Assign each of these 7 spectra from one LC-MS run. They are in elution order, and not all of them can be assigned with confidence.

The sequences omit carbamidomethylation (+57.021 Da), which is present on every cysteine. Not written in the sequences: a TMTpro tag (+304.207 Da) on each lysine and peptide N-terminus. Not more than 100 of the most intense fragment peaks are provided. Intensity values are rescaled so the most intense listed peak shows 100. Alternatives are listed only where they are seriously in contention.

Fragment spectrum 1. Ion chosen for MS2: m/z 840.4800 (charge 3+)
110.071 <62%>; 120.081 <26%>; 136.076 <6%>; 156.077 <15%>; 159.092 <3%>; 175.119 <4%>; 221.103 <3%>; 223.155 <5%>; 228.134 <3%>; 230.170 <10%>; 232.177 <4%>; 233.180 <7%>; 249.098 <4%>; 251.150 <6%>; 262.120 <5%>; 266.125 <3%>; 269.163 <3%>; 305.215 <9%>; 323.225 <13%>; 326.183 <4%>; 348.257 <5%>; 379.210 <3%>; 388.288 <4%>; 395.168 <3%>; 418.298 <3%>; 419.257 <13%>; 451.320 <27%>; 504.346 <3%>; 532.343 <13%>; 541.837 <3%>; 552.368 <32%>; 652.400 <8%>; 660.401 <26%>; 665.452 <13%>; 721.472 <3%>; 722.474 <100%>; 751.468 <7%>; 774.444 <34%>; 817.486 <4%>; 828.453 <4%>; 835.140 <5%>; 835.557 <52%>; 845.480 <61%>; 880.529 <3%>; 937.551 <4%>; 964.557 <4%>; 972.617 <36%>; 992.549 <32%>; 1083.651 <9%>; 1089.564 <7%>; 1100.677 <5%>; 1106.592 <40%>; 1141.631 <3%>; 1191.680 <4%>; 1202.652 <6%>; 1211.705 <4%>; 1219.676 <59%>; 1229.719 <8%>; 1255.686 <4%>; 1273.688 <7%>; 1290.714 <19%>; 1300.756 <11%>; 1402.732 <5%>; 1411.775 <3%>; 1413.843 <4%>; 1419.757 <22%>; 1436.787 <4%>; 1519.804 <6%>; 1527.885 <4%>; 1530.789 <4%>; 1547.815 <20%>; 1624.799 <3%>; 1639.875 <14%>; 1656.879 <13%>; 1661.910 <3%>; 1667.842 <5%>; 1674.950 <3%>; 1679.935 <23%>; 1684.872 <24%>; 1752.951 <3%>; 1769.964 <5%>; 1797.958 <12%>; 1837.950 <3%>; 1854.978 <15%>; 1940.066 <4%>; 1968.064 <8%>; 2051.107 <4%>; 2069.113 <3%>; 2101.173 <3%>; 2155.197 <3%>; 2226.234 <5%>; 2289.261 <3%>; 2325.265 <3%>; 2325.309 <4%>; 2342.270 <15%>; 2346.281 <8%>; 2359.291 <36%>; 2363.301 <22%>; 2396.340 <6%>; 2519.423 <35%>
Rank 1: NLQNAFNLAEQHLGLTK (secure)
Peaks accounted for:
* 451.32 = y1
* 552.37 = y2
* 665.45 = y3
* 722.47 = y4
* 835.56 = y5
* 972.62 = y6
* 1100.68 = y7
* 1229.72 = y8
* 1300.76 = y9
* 1413.84 = y10
* 1527.89 = y11
* 1674.95 = y12
* 2101.17 = y16
* 419.26 = b1
* 532.34 = b2
* 660.40 = b3
* 774.44 = b4
* 845.48 = b5
* 992.55 = b6
* 1106.59 = b7
* 1219.68 = b8
* 1290.71 = b9
* 1419.76 = b10
* 1547.82 = b11
* 1684.87 = b12
* 1797.96 = b13
* 1854.98 = b14
* 1968.06 = b15
* 2069.11 = b16
* 1083.65 = y7-NH3
* 541.84 = y7-H2O++
* 1211.71 = y8-H2O
* 828.45 = b5-NH3
* 1089.56 = b7-NH3
* 1202.65 = b8-NH3
* 1273.69 = b9-NH3
* 1402.73 = b10-NH3
* 1530.79 = b11-NH3
* 1667.84 = b12-NH3
* 1837.95 = b14-NH3
* 2051.11 = b16-H2O
* 504.35 = a2
* 817.49 = a5
* 964.56 = a6
* 1191.68 = a8
* 1656.88 = a12
* 1769.96 = a13
* 1940.07 = a15
* 2519.42 = precursor
* 223.16 = internal HL-CO
* 228.13 = internal NL
* 251.15 = internal HL
* 262.12 = internal FN
* 266.13 = internal QH
* 379.21 = internal QHL
* 395.17 = internal EQH
* 110.07 = imm(H)
* 120.08 = imm(F)
* 305.22 = intact tag

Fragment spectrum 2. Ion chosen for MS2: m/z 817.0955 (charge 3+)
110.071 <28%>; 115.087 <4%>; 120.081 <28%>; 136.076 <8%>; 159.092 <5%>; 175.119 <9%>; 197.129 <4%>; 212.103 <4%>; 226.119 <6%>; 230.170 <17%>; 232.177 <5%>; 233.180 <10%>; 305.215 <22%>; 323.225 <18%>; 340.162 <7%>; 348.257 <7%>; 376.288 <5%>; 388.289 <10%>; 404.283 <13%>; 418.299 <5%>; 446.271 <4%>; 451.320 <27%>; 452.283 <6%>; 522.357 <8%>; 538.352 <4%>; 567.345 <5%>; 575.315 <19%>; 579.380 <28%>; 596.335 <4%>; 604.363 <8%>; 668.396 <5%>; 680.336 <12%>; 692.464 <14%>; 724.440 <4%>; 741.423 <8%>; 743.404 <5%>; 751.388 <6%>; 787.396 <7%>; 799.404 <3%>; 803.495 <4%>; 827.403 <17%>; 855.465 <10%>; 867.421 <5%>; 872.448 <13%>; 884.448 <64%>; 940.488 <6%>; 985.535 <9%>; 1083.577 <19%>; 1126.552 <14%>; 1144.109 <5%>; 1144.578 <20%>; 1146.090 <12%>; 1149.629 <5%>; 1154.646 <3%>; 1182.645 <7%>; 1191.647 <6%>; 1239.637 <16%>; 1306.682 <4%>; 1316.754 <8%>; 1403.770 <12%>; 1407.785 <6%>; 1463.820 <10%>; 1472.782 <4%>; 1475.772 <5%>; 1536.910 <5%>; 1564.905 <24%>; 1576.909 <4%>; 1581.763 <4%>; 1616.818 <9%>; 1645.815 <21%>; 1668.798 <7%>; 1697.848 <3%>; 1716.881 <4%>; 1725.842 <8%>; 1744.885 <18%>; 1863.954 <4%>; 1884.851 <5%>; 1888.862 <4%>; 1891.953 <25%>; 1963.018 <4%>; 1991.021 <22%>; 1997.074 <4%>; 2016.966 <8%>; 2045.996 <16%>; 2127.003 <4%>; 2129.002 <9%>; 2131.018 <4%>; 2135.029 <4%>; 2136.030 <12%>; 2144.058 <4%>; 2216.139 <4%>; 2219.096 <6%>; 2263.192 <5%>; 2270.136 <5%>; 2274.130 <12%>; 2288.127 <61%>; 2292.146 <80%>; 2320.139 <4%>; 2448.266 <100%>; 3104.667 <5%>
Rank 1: VYTLSTAGQYWELCK with a sodium ion in place of a proton (+21.982 Da) (unlocalised) (outside chance)
Peaks accounted for:
* 451.32 = y1
* 724.44 = y3
* 1581.76 = y10
* 1668.80 = y11
* 2046.00 = y14
* 404.28 = b1
* 567.35 = b2
* 668.40 = b3
* 1725.84 = b12
* 376.29 = a1
* 1697.85 = a12
* 136.08 = imm(Y)
* 159.09 = imm(W)
* 305.22 = intact tag

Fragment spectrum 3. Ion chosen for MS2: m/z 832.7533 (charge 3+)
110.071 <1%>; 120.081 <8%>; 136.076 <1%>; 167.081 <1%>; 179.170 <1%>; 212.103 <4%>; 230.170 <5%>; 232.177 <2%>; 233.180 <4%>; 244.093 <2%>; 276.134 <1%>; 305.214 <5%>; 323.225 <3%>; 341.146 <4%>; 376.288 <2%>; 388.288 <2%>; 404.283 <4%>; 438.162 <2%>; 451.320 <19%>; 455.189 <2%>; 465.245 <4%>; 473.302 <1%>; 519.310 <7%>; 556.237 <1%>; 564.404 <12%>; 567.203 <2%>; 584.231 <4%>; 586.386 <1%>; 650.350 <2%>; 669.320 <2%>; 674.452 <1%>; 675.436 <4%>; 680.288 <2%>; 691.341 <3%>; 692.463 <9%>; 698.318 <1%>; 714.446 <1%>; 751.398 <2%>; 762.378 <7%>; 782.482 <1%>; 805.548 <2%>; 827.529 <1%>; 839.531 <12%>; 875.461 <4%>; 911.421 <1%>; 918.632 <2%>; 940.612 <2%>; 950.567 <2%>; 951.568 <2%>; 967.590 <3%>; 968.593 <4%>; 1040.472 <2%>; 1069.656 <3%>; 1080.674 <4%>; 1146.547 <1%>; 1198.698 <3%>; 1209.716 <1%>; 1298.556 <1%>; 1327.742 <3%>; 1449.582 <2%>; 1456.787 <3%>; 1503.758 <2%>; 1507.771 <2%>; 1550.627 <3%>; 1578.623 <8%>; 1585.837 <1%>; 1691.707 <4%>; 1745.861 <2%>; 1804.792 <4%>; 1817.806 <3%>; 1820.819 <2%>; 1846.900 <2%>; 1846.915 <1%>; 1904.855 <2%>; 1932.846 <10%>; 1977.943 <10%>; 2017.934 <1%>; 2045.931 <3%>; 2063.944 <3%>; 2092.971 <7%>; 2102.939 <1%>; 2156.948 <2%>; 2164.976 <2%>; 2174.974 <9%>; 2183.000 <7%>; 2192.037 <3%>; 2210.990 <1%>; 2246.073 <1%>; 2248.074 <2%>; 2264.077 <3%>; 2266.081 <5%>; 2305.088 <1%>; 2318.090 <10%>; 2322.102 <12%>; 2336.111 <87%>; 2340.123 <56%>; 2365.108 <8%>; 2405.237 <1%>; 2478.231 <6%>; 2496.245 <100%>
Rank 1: VDMTCEEEEELLQLK, carrying a sodium ion in place of a proton (+21.982 Da) at an undetermined site (probable)
Peaks accounted for:
* 451.32 = y1
* 564.40 = y2
* 692.46 = y3
* 805.55 = y4
* 918.63 = y5
* 1069.66 = y6
* 1198.70 = y7
* 1327.74 = y8
* 1456.79 = y9
* 1585.84 = y10
* 1745.86 = y11
* 1846.90 = y12
* 1977.94 = y13
* 2092.97 = y14
* 404.28 = b1
* 519.31 = b2
* 650.35 = b3
* 751.40 = b4
* 911.42 = b5
* 1040.47 = b6
* 1298.56 = b8
* 1578.62 = b10
* 1691.71 = b11
* 1804.79 = b12
* 1932.85 = b13
* 2045.93 = b14
* 674.45 = y3-H2O
* 675.44 = y3-NH3
* 376.29 = a1
* 1550.63 = a10
* 1904.86 = a13
* 2017.93 = a14
* 2496.25 = precursor
* 305.21 = intact tag

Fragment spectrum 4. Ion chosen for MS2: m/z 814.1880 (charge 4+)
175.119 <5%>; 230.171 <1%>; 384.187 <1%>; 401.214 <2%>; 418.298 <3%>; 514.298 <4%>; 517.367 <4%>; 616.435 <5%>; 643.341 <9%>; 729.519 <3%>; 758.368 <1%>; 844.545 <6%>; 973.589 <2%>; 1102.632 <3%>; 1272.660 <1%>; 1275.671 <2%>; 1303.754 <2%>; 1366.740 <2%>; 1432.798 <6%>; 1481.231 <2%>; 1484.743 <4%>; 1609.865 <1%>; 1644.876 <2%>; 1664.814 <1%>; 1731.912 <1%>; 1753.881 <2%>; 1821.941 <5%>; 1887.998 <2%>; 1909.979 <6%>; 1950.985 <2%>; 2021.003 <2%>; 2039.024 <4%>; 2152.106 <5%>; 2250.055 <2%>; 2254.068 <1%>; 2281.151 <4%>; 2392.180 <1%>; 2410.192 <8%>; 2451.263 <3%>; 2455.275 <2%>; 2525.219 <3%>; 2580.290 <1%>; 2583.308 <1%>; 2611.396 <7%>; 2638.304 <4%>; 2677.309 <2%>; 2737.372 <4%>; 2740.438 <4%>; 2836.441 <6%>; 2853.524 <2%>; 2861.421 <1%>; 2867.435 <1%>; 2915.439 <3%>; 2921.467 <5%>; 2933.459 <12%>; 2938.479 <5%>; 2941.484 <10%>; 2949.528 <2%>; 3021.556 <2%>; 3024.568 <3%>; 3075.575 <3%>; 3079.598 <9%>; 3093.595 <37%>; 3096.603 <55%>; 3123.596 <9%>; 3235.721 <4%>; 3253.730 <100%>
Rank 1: LVVLDEELEGVSPDELKDELPER with a sodium ion in place of a proton (+21.982 Da); the site is not settled (probable)
Peaks accounted for:
* 175.12 = y1
* 401.21 = y3
* 514.30 = y4
* 643.34 = y5
* 758.37 = y6
* 1303.75 = y8
* 1432.80 = y9
* 1644.88 = y11
* 1731.91 = y12
* 1888.00 = y14
* 2039.02 = y15
* 2152.11 = y16
* 2281.15 = y17
* 2410.19 = y18
* 2525.22 = y19
* 2638.30 = y20
* 2737.37 = y21
* 2836.44 = y22
* 418.30 = b1
* 517.37 = b2
* 616.44 = b3
* 729.52 = b4
* 844.55 = b5
* 973.59 = b6
* 1102.63 = b7
* 1366.74 = b9
* 1609.87 = b12
* 1821.94 = b14
* 1950.99 = b15
* 2611.40 = b18
* 2740.44 = b19
* 2853.52 = b20
* 3079.60 = b22
* 384.19 = y3-NH3
* 2021.00 = y15-H2O
* 2392.18 = y18-H2O
* 3253.73 = precursor

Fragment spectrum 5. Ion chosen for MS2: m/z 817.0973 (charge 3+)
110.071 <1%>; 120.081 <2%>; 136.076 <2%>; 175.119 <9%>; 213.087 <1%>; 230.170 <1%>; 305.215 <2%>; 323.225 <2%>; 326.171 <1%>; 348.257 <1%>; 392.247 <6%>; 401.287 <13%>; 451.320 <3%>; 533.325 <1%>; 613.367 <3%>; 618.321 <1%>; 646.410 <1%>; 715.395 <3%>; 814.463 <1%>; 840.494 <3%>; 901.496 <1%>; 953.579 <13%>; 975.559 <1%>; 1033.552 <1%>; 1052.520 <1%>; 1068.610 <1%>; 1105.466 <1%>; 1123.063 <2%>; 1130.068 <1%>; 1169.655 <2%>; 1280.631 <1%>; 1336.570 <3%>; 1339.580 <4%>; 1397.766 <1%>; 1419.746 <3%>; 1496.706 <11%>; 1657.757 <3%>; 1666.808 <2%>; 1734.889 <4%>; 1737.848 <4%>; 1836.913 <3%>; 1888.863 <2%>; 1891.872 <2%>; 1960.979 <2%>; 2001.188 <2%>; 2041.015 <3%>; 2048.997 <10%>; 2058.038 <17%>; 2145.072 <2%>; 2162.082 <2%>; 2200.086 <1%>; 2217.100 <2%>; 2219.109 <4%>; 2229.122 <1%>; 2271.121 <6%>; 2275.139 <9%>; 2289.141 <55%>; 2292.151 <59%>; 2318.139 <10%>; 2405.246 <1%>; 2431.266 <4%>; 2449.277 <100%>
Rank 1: SPPEVSEVETDLGAVPDLLR + a sodium ion in place of a proton (+21.982 Da) (site open) (probable)
Peaks accounted for:
* 175.12 = y1
* 401.29 = y3
* 613.37 = y5
* 840.49 = y8
* 953.58 = y9
* 1068.61 = y10
* 1169.66 = y11
* 1397.77 = y13
* 1734.89 = y16
* 1960.98 = y18
* 2058.04 = y19
* 392.25 = b1
* 715.40 = b4
* 814.46 = b5
* 901.50 = b6
* 1052.52 = b7
* 1280.63 = b9
* 1496.71 = b11
* 1666.81 = b13
* 1737.85 = b14
* 1836.91 = b15
* 2049.00 = b17
* 2162.08 = b18
* 2041.02 = y19-NH3
* 2449.28 = precursor
* 326.17 = internal PEV
* 305.22 = intact tag

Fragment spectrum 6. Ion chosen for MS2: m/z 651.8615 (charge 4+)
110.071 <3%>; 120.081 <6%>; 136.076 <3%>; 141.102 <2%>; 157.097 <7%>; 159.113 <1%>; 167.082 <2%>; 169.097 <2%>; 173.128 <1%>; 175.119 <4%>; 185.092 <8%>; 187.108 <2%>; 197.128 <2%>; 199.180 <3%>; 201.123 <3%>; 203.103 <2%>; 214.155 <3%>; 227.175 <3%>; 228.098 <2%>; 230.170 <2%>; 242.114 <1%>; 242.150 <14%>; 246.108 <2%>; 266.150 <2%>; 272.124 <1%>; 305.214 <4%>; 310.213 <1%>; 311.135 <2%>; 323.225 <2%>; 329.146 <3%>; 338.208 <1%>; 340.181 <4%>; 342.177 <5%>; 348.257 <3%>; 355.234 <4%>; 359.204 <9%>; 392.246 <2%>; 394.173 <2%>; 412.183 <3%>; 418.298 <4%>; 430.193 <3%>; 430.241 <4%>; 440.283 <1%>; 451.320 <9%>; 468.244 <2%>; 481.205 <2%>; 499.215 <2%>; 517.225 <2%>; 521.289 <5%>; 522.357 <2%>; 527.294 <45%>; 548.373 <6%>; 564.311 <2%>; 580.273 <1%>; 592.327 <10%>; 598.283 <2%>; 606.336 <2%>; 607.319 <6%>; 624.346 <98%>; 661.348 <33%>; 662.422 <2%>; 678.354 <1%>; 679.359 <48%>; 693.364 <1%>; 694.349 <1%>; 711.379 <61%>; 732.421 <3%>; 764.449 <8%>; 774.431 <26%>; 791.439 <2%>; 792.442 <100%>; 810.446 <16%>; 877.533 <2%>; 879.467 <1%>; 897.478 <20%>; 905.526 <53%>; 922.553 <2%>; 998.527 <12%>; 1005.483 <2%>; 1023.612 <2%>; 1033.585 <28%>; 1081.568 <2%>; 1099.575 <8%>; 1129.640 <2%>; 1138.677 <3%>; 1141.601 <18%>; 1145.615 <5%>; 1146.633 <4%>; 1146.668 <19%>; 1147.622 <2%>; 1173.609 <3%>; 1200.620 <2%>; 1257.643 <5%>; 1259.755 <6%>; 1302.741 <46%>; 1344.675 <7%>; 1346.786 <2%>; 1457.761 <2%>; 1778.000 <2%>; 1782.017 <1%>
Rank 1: SEASLLQLLSGTTTSVSPPAPSR with an M+1 precursor (secure)
Peaks accounted for:
* 175.12 = y1
* 359.20 = y3
* 430.24 = y4
* 527.29 = y5
* 624.35 = y6
* 711.38 = y7
* 810.45 = y8
* 897.48 = y9
* 998.53 = y10
* 1099.58 = y11
* 1200.62 = y12
* 1257.64 = y13
* 1344.68 = y14
* 1457.76 = y15
* 392.25 = b1
* 521.29 = b2
* 592.33 = b3
* 679.36 = b4
* 792.44 = b5
* 905.53 = b6
* 1033.59 = b7
* 1146.67 = b8
* 1259.76 = b9
* 1346.79 = b10
* 342.18 = y3-NH3
* 606.34 = y6-H2O
* 607.32 = y6-NH3
* 693.36 = y7-H2O
* 694.35 = y7-NH3
* 879.47 = y9-H2O
* 1081.57 = y11-H2O
* 661.35 = b4-H2O
* 774.43 = b5-H2O
* 1129.64 = b8-NH3
* 764.45 = a5
* 877.53 = a6
* 141.10 = internal PA-CO
* 157.10 = internal SP-CO
* 159.11 = internal SV-CO
* 167.08 = internal SP-H2O
* 169.10 = internal PA
* 173.13 = internal SL-CO
* 185.09 = internal SP
* 187.11 = internal SV
* 199.18 = internal LL-CO
* 201.12 = internal SL
* 203.10 = internal TT
* 214.16 = internal LQ-CO
* 227.18 = internal LL
* 228.10 = internal SGT-H2O
* 242.15 = internal LQ
* 246.11 = internal SGT
* 266.15 = internal PPA
* 355.23 = internal LLQ
* 305.21 = intact tag

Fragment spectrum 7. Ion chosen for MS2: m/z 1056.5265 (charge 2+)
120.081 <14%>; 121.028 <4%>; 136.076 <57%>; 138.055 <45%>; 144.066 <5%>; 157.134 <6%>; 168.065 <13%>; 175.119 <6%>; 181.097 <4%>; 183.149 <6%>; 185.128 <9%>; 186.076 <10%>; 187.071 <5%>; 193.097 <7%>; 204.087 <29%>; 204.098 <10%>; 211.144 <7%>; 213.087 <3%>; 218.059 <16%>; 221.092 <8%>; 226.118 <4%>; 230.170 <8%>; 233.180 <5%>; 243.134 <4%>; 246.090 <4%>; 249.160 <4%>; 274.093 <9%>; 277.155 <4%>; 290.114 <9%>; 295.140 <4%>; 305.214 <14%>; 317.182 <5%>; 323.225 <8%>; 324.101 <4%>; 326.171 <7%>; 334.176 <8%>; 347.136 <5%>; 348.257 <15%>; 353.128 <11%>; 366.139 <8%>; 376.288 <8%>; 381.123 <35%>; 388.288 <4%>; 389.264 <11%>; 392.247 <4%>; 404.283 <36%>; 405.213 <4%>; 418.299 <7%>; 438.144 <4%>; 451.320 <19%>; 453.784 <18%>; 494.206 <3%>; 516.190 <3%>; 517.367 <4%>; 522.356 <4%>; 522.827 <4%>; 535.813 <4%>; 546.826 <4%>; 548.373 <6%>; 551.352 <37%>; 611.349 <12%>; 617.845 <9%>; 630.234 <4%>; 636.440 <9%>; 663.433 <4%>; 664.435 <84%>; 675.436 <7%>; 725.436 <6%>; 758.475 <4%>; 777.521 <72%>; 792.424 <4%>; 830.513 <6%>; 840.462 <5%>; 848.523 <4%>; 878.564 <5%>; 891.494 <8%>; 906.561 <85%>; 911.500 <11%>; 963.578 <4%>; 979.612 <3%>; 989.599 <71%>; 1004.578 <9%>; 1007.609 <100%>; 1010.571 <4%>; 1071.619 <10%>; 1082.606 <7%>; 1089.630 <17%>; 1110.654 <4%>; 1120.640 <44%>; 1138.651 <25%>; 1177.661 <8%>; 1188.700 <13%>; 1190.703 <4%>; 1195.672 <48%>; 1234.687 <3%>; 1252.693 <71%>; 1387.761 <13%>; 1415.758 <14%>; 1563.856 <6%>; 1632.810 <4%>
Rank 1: VFIIETMGGYCGYLAN (secure)
Peaks accounted for:
* 204.10 = y2
* 317.18 = y3
* 404.28 = b1
* 551.35 = b2
* 664.44 = b3
* 777.52 = b4
* 906.56 = b5
* 1007.61 = b6
* 1138.65 = b7
* 1195.67 = b8
* 1252.69 = b9
* 1415.76 = b10
* 1632.81 = b12
* 187.07 = y2-NH3
* 989.60 = b6-H2O
* 1120.64 = b7-H2O
* 1177.66 = b8-H2O
* 1234.69 = b9-H2O
* 376.29 = a1
* 636.44 = a3
* 878.56 = a5
* 979.61 = a6
* 1110.65 = a7
* 1387.76 = a10
* 157.13 = internal LA-CO
* 185.13 = internal LA
* 193.10 = internal GY-CO
* 218.06 = internal CG
* 221.09 = internal GY
* 243.13 = internal IE
* 246.09 = internal MGG
* 249.16 = internal YL-CO
* 277.16 = internal YL
* 290.11 = internal TMG
* 324.10 = internal YC
* 334.18 = internal GYL
* 347.14 = internal TMGG
* 381.12 = internal GYC
* 405.21 = internal GYLA
* 438.14 = internal GGYC
* 494.21 = internal CGYL
* 120.08 = imm(F)
* 136.08 = imm(Y)
* 305.21 = intact tag

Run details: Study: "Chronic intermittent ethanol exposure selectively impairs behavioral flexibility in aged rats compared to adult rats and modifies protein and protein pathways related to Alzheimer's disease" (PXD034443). Origin (species): Rattus norvegicus. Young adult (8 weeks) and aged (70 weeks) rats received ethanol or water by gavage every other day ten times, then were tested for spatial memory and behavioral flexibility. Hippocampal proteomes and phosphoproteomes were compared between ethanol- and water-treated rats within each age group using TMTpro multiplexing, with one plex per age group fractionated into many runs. The protease used was trypsin. Tandem mass spectra were obtained on Q Exactive HF.